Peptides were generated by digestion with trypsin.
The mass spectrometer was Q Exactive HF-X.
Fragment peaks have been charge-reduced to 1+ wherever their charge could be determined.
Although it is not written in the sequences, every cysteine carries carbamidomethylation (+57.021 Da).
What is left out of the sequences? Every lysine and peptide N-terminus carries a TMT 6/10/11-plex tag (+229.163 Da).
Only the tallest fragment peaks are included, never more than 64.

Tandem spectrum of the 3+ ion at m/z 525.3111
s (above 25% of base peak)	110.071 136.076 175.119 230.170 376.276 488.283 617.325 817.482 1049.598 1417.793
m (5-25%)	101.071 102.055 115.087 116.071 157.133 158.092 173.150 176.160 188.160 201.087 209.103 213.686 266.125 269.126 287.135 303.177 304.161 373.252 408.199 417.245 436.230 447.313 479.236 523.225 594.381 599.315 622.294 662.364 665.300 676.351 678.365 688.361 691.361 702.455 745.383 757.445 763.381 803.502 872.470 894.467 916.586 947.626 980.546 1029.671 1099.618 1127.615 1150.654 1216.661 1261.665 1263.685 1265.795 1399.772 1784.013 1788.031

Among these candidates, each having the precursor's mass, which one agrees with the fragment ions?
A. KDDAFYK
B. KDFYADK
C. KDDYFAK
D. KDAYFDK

The peptide is KDDYFAK (C).

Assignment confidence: 98%
Fragment annotation:
136.076	Y immonium
230.170	tag ion
376.276	y1
447.313	y2
594.381	y3
702.455	b2
757.445	y4
817.482	b3
872.470	y5
980.546	b4
1099.618	a5
1127.615	b5